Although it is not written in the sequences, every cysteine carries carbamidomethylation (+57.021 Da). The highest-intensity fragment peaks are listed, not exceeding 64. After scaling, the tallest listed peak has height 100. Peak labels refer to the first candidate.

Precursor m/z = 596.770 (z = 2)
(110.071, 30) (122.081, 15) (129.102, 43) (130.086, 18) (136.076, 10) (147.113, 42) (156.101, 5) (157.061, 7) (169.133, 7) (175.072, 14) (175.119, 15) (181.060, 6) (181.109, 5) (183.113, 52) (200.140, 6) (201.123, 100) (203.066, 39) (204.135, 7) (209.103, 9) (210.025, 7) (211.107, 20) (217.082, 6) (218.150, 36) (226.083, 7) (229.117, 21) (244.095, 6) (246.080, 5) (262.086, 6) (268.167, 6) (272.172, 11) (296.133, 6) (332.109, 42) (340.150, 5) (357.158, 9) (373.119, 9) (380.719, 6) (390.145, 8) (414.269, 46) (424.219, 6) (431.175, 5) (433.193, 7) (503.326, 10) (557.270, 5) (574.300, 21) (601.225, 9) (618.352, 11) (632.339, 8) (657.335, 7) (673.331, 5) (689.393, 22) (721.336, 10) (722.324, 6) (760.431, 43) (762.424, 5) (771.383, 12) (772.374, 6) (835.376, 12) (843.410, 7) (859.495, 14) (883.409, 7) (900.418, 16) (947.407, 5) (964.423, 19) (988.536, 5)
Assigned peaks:
y1 +K 147.113
y2 +A 218.150
y4 +PV 414.269
y5 +C 574.300
y6 +M(ox) 721.336
y7 +N 835.376
y8 +E 964.423
b2 +EV 229.117
y1-H2O 129.102
y1-NH3 130.086
y2-H2O 200.140
y5-NH3 557.270
y6-CH4SO 657.335
y7-CH4SO 771.383
y8-CH4SO 900.418
b2-H2O 211.107
b3-H2O 340.150
b5-H2O 601.225
a2 201.123
internal PVA 268.167
internal CPV 357.158
Likeliest peptide: EVENM(ox)CPVAK
Probability: 0.99
Alternative assignments: -
Backbone bonds with an ion: 7 of 9
Observed mass: 1191.525 Da
Order not fixed by the main ion series: E1-V2, P7-V8

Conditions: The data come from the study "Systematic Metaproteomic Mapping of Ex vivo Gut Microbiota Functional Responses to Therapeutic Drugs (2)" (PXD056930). Sample conditions: organism: human gut metagenome; material: feces (ex vivo cultured gut microbiota). Digest: trypsin. Fragmentation: HCD; instrument: Orbitrap Exploris 480.